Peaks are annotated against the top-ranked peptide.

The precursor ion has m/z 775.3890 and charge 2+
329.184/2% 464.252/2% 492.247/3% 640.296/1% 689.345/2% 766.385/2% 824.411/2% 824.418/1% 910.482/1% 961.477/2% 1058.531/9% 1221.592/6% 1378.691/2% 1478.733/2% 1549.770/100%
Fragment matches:
ion	m/z
b4	329.184
a5	464.252
b5	492.247
y5	640.296
y12++	689.345
prec-H2O++	766.385
y7	824.418
b9	910.482
y8	961.477
y9	1058.531
y10	1221.592
y13	1478.733
prec	1549.770
Best candidate: ATGVYPHAIYDQSK
Confidence: 99%
Monoisotopic mass: 1548.7573 Da | Mass error: +4.0 ppm | Backbone bonds with an ion: 7 of 13 | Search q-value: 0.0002 | Precursor neutral mass: 1548.763 Da | Order not fixed by the main ion series: G3-V4, A8-I9, Y10-K14

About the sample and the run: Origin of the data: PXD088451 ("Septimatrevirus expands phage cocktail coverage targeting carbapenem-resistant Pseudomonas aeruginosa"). For digestion, trypsin was used. For these measurements the instrument was timsTOF HT.